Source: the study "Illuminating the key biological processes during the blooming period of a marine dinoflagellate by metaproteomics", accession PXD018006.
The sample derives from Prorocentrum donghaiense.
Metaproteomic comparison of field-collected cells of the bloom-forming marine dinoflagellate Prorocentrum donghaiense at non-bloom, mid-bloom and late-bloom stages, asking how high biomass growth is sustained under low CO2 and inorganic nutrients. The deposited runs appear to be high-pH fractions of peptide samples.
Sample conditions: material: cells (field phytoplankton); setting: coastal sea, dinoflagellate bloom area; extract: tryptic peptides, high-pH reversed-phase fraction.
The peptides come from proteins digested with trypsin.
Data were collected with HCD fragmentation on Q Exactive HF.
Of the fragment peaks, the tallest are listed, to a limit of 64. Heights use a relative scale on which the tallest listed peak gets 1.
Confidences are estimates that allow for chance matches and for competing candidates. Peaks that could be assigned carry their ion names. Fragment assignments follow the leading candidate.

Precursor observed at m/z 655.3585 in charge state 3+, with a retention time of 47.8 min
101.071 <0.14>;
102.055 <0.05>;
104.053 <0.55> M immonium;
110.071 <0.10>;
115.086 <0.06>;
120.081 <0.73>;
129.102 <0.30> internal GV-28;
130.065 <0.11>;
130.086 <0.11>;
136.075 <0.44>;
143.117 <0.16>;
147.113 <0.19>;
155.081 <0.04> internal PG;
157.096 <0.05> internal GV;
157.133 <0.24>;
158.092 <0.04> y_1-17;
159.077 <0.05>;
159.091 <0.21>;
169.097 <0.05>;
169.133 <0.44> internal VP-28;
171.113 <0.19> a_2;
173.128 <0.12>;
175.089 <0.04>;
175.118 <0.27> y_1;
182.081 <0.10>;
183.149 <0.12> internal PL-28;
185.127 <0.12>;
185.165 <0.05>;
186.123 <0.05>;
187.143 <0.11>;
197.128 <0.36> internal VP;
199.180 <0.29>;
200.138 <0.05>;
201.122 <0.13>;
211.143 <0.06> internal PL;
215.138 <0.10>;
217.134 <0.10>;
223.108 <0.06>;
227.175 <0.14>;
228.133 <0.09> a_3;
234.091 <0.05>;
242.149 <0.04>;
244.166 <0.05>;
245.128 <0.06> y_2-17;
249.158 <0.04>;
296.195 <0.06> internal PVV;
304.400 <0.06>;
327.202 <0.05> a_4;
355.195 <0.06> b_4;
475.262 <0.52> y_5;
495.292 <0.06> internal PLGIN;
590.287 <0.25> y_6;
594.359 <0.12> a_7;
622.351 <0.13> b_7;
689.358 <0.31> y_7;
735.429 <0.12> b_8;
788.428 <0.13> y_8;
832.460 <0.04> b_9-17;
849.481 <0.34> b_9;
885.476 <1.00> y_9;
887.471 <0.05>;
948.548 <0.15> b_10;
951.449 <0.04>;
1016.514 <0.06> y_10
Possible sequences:
1. TPGVPLGINVMPVVDGGVSR - very strong, 99%
Formula: C86H146N24O26S; Precursor mass error: -1.2 ppm; Matched intensity: 57%; Bond coverage: 11 of 19; Source protein: Ubiquinol-cytochrome C reductase hinge domain-containing protein (PCOR1329_LOCUS81817, A0ABN9Y7C7); Observed mass: 1963.054 Da